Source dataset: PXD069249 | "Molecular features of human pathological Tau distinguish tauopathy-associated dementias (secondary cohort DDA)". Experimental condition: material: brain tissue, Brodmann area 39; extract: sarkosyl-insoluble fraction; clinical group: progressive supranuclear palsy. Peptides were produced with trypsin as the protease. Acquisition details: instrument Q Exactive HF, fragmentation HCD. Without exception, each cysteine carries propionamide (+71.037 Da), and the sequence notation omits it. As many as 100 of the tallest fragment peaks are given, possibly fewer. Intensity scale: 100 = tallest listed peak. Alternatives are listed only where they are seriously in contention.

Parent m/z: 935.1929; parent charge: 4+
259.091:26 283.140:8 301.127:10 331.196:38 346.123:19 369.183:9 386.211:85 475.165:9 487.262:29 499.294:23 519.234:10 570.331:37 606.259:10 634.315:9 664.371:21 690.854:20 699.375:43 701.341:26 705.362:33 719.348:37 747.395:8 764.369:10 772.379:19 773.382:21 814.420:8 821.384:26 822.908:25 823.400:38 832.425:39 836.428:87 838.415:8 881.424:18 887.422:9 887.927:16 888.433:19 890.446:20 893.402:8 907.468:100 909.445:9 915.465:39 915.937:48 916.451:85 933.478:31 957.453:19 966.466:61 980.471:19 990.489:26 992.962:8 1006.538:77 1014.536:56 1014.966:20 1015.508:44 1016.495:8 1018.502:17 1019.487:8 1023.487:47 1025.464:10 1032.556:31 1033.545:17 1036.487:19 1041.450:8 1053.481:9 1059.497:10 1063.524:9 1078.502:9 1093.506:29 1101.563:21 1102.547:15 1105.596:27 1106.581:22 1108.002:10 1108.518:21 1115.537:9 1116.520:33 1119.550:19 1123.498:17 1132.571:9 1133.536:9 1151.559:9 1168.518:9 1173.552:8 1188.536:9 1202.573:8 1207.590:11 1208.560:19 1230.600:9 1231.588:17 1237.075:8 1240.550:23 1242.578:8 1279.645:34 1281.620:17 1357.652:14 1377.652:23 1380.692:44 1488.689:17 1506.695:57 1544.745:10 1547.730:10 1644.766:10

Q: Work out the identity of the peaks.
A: 907.47 y8 | 836.43 y7 | 386.21 y3 | 1006.54 y9 | 966.47 y17²⁺ | 1506.70 b13 | 1014.54 b9-H2O | 915.94 y16²⁺ | 1023.49 y18²⁺ | 1380.69 y12 | 699.38 y6 | 832.43 b7 | 915.47 b8-H2O | 570.33 y5 | 719.35 b6 | 1279.65 y11 | 1116.52 y19²⁺ | 933.48 b8 | 1032.56 b9 | 1105.60 y10 | 259.09 int(EE) | 701.34 b6-H2O | 822.91 y14²⁺ | 1377.65 b12 | 499.29 y4 | 1101.56 b10-H2O | 1014.97 y18-NH3²⁺ | 690.85 y12²⁺ | 890.45 y8-NH3 | 1119.55 y29³⁺ | 346.12 int(SEE) | 888.43 y15²⁺+2i | 957.45 y17-H2O²⁺ | 772.38 y13²⁺ | 1488.69 b13-H2O | 887.93 y15²⁺+i | 301.13 int(WN) | 1108.00 y19-NH3²⁺ | 606.26 b5 | 519.23 b4 | 1230.60 b11-H2O | 475.17 int(SEEE) | 369.18 y3-NH3 | 1188.54 b31³⁺ | 887.42 y15²⁺ | 814.42 b7-H2O | 1237.08 y21-NH3²⁺ | 283.14 a2

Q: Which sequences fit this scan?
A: {"YFAHSILTVSEEEWNTGETYTCVVAHEALPNR": 0.99}

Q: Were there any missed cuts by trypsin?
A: No.

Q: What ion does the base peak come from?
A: m/z: 907.468 | Ion: y8 | Description: the last 8 residues (AHEALPNR), charge 1+

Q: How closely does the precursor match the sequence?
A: Calculated m/z: 935.1940; error: -1.1 ppm.